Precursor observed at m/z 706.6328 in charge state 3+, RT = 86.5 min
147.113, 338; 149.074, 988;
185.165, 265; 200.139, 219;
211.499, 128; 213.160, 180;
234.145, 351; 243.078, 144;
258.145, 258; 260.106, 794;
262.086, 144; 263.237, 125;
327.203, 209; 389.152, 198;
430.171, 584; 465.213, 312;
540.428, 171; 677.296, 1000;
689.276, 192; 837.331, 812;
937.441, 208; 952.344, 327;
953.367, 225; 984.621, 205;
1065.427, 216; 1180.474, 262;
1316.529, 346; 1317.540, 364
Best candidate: MQEYHIHNLDC(cam)PDC(cam)ASK
Probability: 0.99
Share of listed intensity explained: 62%
Bond coverage: 11 of 16
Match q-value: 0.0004
Protein's organism: Helicobacter pylori
Neutral mass: 2116.877 Da
Order not fixed by the main ion series: M1-Q2, Y4-H5, H7-N8, P12-D13, C14-A15
Peak labels:
147.113  y1
234.145  y2
243.078  b2-NH3
260.106  b2
389.152  b3
430.171  int EYH
465.213  y4
677.296  y6
689.276  b5
837.331  y7
952.344  y8
1065.427  y9
1316.529  y11
1317.540  y11 isotope

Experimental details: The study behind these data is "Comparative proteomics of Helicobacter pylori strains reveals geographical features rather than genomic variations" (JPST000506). The digest was prepared with trypsin.